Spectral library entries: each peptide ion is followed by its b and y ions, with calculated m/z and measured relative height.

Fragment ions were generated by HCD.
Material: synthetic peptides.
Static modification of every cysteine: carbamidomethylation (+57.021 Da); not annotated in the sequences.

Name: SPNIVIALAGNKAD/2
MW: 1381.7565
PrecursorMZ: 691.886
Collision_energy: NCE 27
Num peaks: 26
134.0448 27 y1
185.0921 198 b2
205.0819 73 y2
299.1350 364 b3
333.1768 102 y3
412.2191 975 b4
447.2198 62 y4
504.2412 410 y5
511.2875 695 b5
575.2784 510 y6
589.8482 77 b12++
624.3715 343 b6
625.3668 384 b13++
648.3695 130 y13++
688.3624 385 y7
695.4086 259 b7
759.3995 674 y8
808.4927 180 b8
872.4836 928 y9
879.5298 140 b9
936.5513 39 b10
971.5520 999 y10
1050.5942 33 b11
1084.6361 138 y11
1178.6892 24 b12
1198.6790 126 y12

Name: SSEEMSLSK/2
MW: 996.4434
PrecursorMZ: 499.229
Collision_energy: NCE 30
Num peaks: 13
147.1128 184 y1
175.0713 665 b2
234.1448 426 y2
283.1544 32 y5++
304.1139 67 b3
347.2289 189 y3
433.1565 80 b4
434.2609 477 y4
455.7130 87 y8++
565.3014 560 y5
694.3440 820 y6
823.3866 999 y7
910.4186 208 y8

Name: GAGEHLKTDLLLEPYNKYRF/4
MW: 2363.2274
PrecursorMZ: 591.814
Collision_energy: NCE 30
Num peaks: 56
129.0659 191 b2
166.0863 82 y1
186.0873 57 b3
243.1290 81 y3++
243.1344 81 y5+++
307.1765 32 y4++
315.1299 26 b4
322.1874 36 y2
347.1876 23 b7++
364.1979 67 y5++
397.7114 52 b8++
410.5486 5 y9+++
416.9031 5 b12+++
445.7296 25 y6++
448.2433 35 y10+++
452.1888 66 b5
455.2249 254 b9++
459.9173 4 b13+++
485.2507 220 y3
485.9380 7 y11+++
494.2560 999 y7++
511.7669 200 b10++
557.9629 7 y13+++
558.7773 122 y8++
565.2729 107 b6
568.3090 211 b11++
600.6612 34 y14+++
613.3456 112 y4
615.3193 333 y9++
624.8510 105 b12++
638.3559 26 y15+++
671.8613 265 y10++
684.0422 111 y16+++
689.3723 155 b13++
693.3679 64 b7
727.3886 215 y5
728.4034 185 y11++
737.8986 31 b14++
746.0635 270 y18+++
769.7426 10 y19+++
785.9169 57 y12++
794.4155 11 b8
819.4303 11 b15++
836.4407 42 y13++
876.4518 7 b16++
890.4519 39 y6
900.4882 27 y14++
909.4424 37 b9
957.0302 12 y15++
987.5047 209 y7
1022.5266 35 b10
1116.5472 48 y8
1135.6106 19 b11
1229.6313 22 y9
1248.6947 6 b12
1377.7373 6 b13

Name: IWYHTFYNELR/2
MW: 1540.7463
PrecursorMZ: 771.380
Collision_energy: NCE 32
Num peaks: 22
175.1190 133 y1
288.2030 283 y2
300.1707 478 b2
417.2456 29 y3
463.2340 36 b3
540.2671 410 y8++
600.2929 54 b4
621.7988 166 y9++
684.3246 11 b10++
694.3519 187 y5
701.3406 43 b5
714.8384 123 y10++
841.4203 503 y6
848.4090 22 b6
942.4680 999 y7
1011.4723 9 b7
1079.5269 574 y8
1125.5153 7 b8
1242.5902 474 y9
1254.5579 18 b9
1367.6418 5 b10
1428.6696 24 y10

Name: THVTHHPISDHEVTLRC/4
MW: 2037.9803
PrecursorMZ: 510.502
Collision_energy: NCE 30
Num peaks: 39
179.0485 64 y1
239.1139 436 b2
288.6481 22 b5++
324.6785 11 y5++
335.1496 60 y2
338.1823 186 b3
357.1775 228 b6++
389.1998 23 y6++
421.5390 187 b11+++
439.2299 46 b4
442.8872 235 y11+++
448.2337 137 y3
457.7293 99 y7++
462.2459 15 b8++
464.5532 313 b12+++
488.5735 147 y12+++
497.5760 61 b13+++
515.2427 20 y8++
534.2598 92 y13+++
549.2814 579 y4
558.7587 179 y9++
563.2755 255 b10++
567.9424 122 y14+++
568.9532 36 b15+++
576.2889 265 b5
600.9651 377 y15+++
615.3008 101 y10++
631.8049 134 b11++
646.6515 35 y16+++
648.3497 480 y5
663.8271 999 y11++
696.3262 56 b12++
713.3478 115 b6
732.3566 80 y12++
777.3923 200 y6
800.8861 19 y13++
914.4512 50 y7
1116.5103 39 y9
1125.5436 18 b10

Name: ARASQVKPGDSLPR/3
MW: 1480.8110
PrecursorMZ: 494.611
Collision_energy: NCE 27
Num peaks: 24
175.1190 9 y1
228.1455 9 b2
257.6403 23 b5++
272.1717 18 y2
307.1745 6 b6++
371.1981 721 y7++
385.2558 7 y3
386.2146 12 b4
419.7483 68 b8++
435.2456 86 y8++
448.2591 12 b9++
472.2878 131 y4
484.7798 5 y9++
505.7725 109 b10++
514.2732 203 b5
549.2885 7 b11++
587.3148 35 y5
592.3251 9 y11++
605.8306 26 b12++
613.3416 691 b6
627.8437 30 y12++
644.3362 110 y6
741.3890 999 y7
869.4839 24 y8

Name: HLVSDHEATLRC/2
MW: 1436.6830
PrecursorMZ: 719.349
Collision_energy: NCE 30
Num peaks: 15
179.0485 150 y1
251.1503 999 b2
350.2187 280 b3
552.2776 203 b5
594.2773 210 y10++
620.3185 144 y5
630.3282 116 b11++
650.8193 449 y11++
749.3610 85 y6
818.3792 71 b7
886.4200 436 y7
1001.4469 156 y8
1088.4789 499 y9
1187.5474 874 y10
1300.6315 102 y11

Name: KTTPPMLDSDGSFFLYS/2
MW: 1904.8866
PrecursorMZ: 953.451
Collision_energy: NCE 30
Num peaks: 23
230.1499 37 b2
269.1132 999 y2
331.1976 392 b3
382.1973 81 y3
428.2504 33 b4
529.2657 43 y4
572.2712 37 b11++
615.7872 153 b12++
656.3436 156 b6
689.3214 382 b13++
762.8556 600 b14++
763.3661 238 y6
769.4277 236 b7
819.3976 279 b15++
884.4546 145 b8
900.9293 91 b16++
971.4866 44 b9
1086.5135 81 b10
1143.5350 56 b11
1230.5671 270 b12
1377.6355 441 b13
1524.7039 207 b14
1637.7880 72 b15

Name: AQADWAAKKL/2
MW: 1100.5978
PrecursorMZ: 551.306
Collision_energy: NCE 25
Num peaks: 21
132.1019 24 y1
200.1030 999 b2
260.1969 304 y2
271.1401 233 b3
358.7263 9 y6++
386.1670 287 b4
388.2918 113 y3
451.7584 207 y8++
459.3289 133 y4
485.7589 336 b9++
515.7877 237 y9++
530.3661 183 y5
572.2463 97 b5
643.2834 102 b6
714.3206 101 b7
716.4454 338 y6
831.4723 240 y7
842.4155 82 b8
902.5094 827 y8
970.5105 23 b9
1030.5680 8 y9

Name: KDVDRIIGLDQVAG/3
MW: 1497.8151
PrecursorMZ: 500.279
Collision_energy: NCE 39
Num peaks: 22
147.0764 999 y2
244.1292 150 b2
246.1448 44 y3
307.6665 69 b5++
343.1976 56 b3
364.2085 73 b6++
420.7505 182 b7++
449.2613 309 b8++
458.2245 63 b4
505.8033 356 b9++
563.3168 937 b10++
614.3256 146 b5
627.3461 199 b11++
628.3539 44 y12++
712.3988 49 b13++
727.4097 160 b6
840.4938 181 b7
897.5153 214 b8
1010.5993 186 b9
1125.6262 720 b10
1253.6848 95 b11
1255.7004 23 y12

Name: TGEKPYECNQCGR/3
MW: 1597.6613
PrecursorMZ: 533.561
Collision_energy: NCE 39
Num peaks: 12
159.0764 772 b2
175.1190 915 y1
232.1404 639 y2
392.1711 886 y3
520.2296 847 y4
592.2346 279 y9++
634.2726 999 y5
676.3301 527 b6
794.3032 465 y6
805.3727 403 b7
923.3458 315 y7
1183.4619 601 y9

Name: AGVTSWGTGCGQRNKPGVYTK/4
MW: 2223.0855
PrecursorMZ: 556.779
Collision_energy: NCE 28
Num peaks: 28
129.0659 71 b2
147.1128 51 y1
228.1343 193 b3
248.1605 24 y2
329.1819 161 b4
332.6869 49 y6++
411.2238 26 y3
416.2140 47 b5
488.9174 61 y13+++
522.6000 100 y14+++
541.6071 640 y15+++
553.2670 87 b16+++
602.2933 52 b6
603.6335 821 y16+++
624.3464 59 y11++
632.6442 785 y17+++
664.3665 120 y6
666.3268 999 y18+++
693.3339 67 b20+++
699.3496 80 y19+++
704.3617 48 y12++
718.3568 107 y20+++
732.8724 163 y13++
783.3963 157 y14++
811.9070 881 y15++
817.3839 34 b9
904.9467 282 y16++
948.4627 91 y17++